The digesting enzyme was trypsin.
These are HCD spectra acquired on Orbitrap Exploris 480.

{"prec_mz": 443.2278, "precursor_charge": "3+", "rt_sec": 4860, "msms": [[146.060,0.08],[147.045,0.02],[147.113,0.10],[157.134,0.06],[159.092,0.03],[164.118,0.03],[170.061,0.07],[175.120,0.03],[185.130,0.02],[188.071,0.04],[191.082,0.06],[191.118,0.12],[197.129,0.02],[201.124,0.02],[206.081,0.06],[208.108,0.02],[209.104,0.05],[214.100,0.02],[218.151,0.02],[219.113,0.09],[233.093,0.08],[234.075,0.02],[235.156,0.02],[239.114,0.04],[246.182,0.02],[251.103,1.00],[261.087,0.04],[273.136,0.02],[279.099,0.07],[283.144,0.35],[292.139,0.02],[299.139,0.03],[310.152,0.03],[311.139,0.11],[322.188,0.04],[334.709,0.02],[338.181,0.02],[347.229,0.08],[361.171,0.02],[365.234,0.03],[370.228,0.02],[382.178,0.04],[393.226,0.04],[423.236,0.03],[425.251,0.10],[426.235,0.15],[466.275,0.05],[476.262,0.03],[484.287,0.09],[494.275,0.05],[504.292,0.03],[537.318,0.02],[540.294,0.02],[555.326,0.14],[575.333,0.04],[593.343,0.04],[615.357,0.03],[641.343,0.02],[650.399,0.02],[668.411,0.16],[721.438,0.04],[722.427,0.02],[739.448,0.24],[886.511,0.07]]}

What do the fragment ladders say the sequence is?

The precursor at m/z 443.2278 with charge 3+ has a neutral mass of 1326.662 Da.

Here is the y series, read from the C-terminus and starting from water plus a proton (19.018):
y1 147.113: +128.095 = K
y2 246.182: +99.069 = V
y3 347.229: +101.047 = T
y4 484.287: +137.058 = H
y5 555.326: +71.039 = A
y6 668.411: +113.085 = L/I
y7 739.448: +71.037 = A
y8 886.511: +147.063 = F
End of the y ladder to MH+: 441.16 = a gap (residues unknown)

Reading, N- to C-terminus: {441.16}FALAHTVK (unresolved stretches are given as masses). Read L as L or I.

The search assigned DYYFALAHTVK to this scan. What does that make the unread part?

DYY accounts for the 441.16 gap (calc. 441.154).
The whole peptide comes to 1326.661 Da, against 1326.662 measured.

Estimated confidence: 99%
Peak labels: 147.113 (y1), 157.134 (int AL-CO), 185.130 (int AL), 191.118 (int FA-CO), 201.124 (int TV), 209.104 (int AH), 219.113 (int FA), 239.114 (int HT), 246.182 (y2), 251.103 (a2), 261.087 (b2-H2O), 279.099 (b2), 283.144 (int YF-CO), 292.139 (int AHT-H2O), 310.152 (int AHT), 311.139 (int YF), 322.188 (int LAH), 334.709 (y6^2+), 338.181 (int HTV), 347.229 (y3), 370.228 (y7^2+), 382.178 (int YFA), 393.226 (int ALAH), 423.236 (int LAHT), 466.275 (y4-H2O), 484.287 (y4), 537.318 (y5-H2O), 555.326 (y5), 650.399 (y6-H2O), 668.411 (y6), 721.438 (y7-H2O), 722.427 (y7-NH3), 739.448 (y7), 886.511 (y8)